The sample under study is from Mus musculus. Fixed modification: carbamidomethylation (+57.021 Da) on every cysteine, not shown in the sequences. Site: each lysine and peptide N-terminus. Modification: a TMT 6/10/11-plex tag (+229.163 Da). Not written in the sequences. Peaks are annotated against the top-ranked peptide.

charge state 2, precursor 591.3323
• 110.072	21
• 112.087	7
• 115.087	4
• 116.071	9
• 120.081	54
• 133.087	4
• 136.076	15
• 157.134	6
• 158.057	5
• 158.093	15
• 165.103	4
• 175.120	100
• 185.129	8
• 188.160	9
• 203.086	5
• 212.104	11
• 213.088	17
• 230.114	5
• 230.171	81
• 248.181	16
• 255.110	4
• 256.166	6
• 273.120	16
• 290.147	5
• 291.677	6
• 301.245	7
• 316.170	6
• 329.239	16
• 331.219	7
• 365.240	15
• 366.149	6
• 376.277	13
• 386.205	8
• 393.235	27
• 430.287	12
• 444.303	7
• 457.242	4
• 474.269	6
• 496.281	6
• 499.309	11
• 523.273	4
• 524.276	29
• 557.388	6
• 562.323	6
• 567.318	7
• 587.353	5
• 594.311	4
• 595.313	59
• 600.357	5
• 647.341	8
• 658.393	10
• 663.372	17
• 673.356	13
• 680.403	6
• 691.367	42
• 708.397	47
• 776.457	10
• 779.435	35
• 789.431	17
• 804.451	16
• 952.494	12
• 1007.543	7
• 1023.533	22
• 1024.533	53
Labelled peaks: {"immonium R-NH3": 112.087, "immonium Y": 136.076, "int(AL-CO)": 157.134, "y1-NH3": 158.093, "y1": 175.120, "int(AL)": 185.129, "int(MA)": 203.086, "cleaved tag": 230.171, "int(ALA)": 256.166, "y2-NH3": 273.120, "y2": 290.147, "int(MAL)": 316.170, "a1": 365.240, "y3-NH3": 386.205, "b1": 393.235, "y4-NH3": 457.242, "y4": 474.269, "a2": 496.281, "b2": 524.276, "a3": 567.318, "y5": 587.353, "b3": 595.313, "y6": 658.393, "a4": 680.403, "b4": 708.397, "b5": 779.435, "y7": 789.431, "b7": 1007.543}
Putative IDs:
- YMALALN[Deamidated]R, 99%
Elemental formula: C50[13C]4H89N12[15N]O14S; Theoretical neutral mass: 1180.6477 Da; Share of listed intensity explained: 55%; Source protein: Alpha-galactosidase A (Gla, P51569); Protein positions: 186-193; Organism: Mus musculus; Precursor neutral mass: 1180.650 Da